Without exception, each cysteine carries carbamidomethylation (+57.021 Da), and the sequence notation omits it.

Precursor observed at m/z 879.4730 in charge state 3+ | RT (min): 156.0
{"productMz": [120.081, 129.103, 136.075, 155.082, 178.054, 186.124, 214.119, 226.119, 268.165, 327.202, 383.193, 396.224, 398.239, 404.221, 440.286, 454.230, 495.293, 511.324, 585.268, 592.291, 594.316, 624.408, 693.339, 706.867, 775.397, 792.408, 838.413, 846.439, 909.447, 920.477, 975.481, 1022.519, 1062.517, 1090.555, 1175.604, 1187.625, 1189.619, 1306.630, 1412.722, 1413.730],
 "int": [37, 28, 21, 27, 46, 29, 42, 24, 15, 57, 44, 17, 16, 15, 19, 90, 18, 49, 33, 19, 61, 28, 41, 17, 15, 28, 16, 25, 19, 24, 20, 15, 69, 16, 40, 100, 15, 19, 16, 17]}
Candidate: NVLIAILDTGVDPGAPGLQVTSTGEAK, probability 99%
Mods: none
Chemical formula: C115H194N30O40
Calculated monoisotopic mass: 2635.4069 Da
Bond coverage: 11 of 26
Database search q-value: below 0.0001
Protein match: Tripeptidyl-peptidase 2 (DPMN_141455, A0A9D4G9I2)
Protein positions: 36-62
Order not fixed by the main ion series: N1-V2, L7-D12, P13-A15, P16-L18, S22-K27
Ion assignments: 1187.625: y12+, 594.316: y12++, 327.202: b3+, 511.324: b5+, 214.119: b2+, 693.339: y7+, 186.124: a2+, 624.408: b6+, 129.103: y1-H2O+, 792.408: y8+, 155.082: PG internal, 920.477: y9+, 226.119: PGA internal, 440.286: b4+, 592.291: y6+, 495.293: PGLQV internal, 396.224: PGLQ internal, 1413.730: y15+ iso1, 706.867: y15++, 398.239: GLQV internal, 1412.722: y15+, 268.165: PGL internal

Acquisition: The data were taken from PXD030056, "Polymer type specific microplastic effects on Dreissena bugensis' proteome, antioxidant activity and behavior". The specimen is from Dreissena rostriformis bugensis. Recorded for this sample: material: digestive gland. The protein sample was treated with trypsin for digestion. The spectra were recorded on Q Exactive HF-X.